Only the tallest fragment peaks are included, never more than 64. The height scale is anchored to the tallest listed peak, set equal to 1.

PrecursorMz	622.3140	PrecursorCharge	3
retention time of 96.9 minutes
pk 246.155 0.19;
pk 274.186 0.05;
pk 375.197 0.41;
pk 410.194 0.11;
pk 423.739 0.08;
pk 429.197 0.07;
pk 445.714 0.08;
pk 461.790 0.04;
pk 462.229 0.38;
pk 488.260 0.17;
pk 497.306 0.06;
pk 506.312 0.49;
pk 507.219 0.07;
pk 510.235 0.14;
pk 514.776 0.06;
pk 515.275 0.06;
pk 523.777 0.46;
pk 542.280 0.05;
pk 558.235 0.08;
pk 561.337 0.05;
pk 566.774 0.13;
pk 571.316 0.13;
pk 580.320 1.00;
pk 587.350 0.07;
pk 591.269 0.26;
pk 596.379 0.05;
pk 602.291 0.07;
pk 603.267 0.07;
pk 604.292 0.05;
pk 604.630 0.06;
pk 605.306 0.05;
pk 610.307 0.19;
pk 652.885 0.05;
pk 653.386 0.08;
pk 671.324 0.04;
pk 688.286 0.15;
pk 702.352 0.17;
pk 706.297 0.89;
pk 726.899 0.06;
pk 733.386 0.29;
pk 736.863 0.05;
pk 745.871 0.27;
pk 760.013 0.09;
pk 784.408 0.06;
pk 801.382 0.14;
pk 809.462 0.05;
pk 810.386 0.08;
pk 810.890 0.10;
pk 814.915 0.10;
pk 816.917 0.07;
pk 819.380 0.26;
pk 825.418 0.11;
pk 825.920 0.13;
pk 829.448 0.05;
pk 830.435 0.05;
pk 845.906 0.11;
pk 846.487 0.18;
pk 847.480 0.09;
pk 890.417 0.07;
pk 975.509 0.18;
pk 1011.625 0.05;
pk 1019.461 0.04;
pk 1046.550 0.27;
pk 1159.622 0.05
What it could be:
1. NTYQILLEALDESEAR (prob. 99%)
Modified residues: none; Chemical formula: C80H129N21O30; Theoretical neutral mass: 1863.9214 Da; Error: -0.7 ppm; Intensity explained: 46%; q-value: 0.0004
Fragment annotation:
pk 246.155 0.19 [y2+];
pk 274.186 0.05 [?];
pk 375.197 0.41 [y3+];
pk 410.194 0.11 [y7++];
pk 423.739 0.08 [?];
pk 429.197 0.07 [int EALD];
pk 445.714 0.08 [y8++];
pk 461.790 0.04 [?];
pk 462.229 0.38 [y4+];
pk 488.260 0.17 [?];
pk 497.306 0.06 [?];
pk 506.312 0.49 [?];
pk 507.219 0.07 [b4+];
pk 510.235 0.14 [y9++];
pk 514.776 0.06 [?];
pk 515.275 0.06 [?];
pk 523.777 0.46 [?];
pk 542.280 0.05 [?];
pk 558.235 0.08 [?];
pk 561.337 0.05 [?];
pk 566.774 0.13 [y10++];
pk 571.316 0.13 [?];
pk 580.320 1.00 [?];
pk 587.350 0.07 [?];
pk 591.269 0.26 [y5+];
pk 596.379 0.05 [?];
pk 602.291 0.07 [b5-H2O+];
pk 603.267 0.07 [?];
pk 604.292 0.05 [?];
pk 604.630 0.06 [?];
pk 605.306 0.05 [?];
pk 610.307 0.19 [?];
pk 652.885 0.05 [?];
pk 653.386 0.08 [?];
pk 671.324 0.04 [?];
pk 688.286 0.15 [y6-H2O+];
pk 702.352 0.17 [?];
pk 706.297 0.89 [y6+];
pk 726.899 0.06 [?];
pk 733.386 0.29 [b6+];
pk 736.863 0.05 [?];
pk 745.871 0.27 [?];
pk 760.013 0.09 [?];
pk 784.408 0.06 [?];
pk 801.382 0.14 [?];
pk 809.462 0.05 [?];
pk 810.386 0.08 [?];
pk 810.890 0.10 [?];
pk 814.915 0.10 [?];
pk 816.917 0.07 [?];
pk 819.380 0.26 [y7+];
pk 825.418 0.11 [y14++];
pk 825.920 0.13 [y14++ iso1];
pk 829.448 0.05 [b7-NH3+];
pk 830.435 0.05 [?];
pk 845.906 0.11 [?];
pk 846.487 0.18 [?];
pk 847.480 0.09 [?];
pk 890.417 0.07 [y8+];
pk 975.509 0.18 [b8+];
pk 1011.625 0.05 [?];
pk 1019.461 0.04 [y9+];
pk 1046.550 0.27 [b9+];
pk 1159.622 0.05 [b10+]

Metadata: The digesting enzyme was trypsin. Measured on LTQ Orbitrap Velos (CID).